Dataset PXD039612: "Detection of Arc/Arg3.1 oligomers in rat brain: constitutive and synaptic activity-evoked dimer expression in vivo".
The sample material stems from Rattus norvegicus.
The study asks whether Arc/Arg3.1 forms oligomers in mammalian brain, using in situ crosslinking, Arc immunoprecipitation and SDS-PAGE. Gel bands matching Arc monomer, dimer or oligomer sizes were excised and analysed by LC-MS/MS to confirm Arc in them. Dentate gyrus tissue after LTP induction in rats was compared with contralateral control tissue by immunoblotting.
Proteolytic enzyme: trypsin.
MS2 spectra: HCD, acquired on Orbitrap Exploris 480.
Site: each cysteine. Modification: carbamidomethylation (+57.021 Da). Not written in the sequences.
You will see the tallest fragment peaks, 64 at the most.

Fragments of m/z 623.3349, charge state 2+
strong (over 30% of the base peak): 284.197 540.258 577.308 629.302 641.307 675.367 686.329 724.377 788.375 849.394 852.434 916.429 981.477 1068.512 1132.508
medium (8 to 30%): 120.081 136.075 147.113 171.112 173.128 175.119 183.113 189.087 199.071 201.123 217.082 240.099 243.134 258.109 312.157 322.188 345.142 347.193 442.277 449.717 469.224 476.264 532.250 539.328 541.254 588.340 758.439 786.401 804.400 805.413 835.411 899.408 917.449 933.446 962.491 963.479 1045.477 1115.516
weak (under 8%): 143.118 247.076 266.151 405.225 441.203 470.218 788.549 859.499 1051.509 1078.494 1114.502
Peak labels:
* 147.113 = y1 +K
* 532.250 = y5
* 629.302 = y6 +P
* 686.329 = y7 +G
* 849.394 = y8 +Y
* 171.112 = b2 +GL
* 284.197 = b3 +L
* 201.123 = y2-NH3
* 143.118 = a2
* 136.075 = Y immonium
Shortlist:
- GLLLYGPPGCAK [almost certain, 99%]
Mods: only the fixed ones
Calculated monoisotopic mass: 1244.6587 Da
Mass error: -2.8 ppm
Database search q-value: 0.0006
Residues the ladder does not order: G1-L2, P8-A11